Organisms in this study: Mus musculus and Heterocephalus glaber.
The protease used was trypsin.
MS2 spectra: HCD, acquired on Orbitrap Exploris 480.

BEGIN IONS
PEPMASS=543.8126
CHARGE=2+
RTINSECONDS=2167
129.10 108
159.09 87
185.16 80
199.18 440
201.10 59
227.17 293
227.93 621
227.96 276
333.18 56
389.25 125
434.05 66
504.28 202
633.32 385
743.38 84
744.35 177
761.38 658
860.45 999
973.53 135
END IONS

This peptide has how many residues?
9 residues.

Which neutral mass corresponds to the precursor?
Computed: 1085.611 Da. Method: (m/z − 1.00728) × 2.

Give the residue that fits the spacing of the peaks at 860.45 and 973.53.
Spacing 113.08 -> leucine or isoleucine (L/I), residue mass 113.08.

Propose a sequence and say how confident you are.
LLVQEDLTR 0.99

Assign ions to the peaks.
{"a2": 199.18, "b2": 227.17, "y3": 389.25, "y4": 504.28, "y5": 633.32, "y6-H2O": 743.38, "y6-NH3": 744.35, "y6": 761.38, "y7": 860.45, "y8": 973.53}

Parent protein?
Acyl-coenzyme A synthetase ACSM5, mitochondrial (Acsm5, Q8BGA8, Mus musculus), residues 325 to 333; the same sequence is also encoded elsewhere (other genes: 1).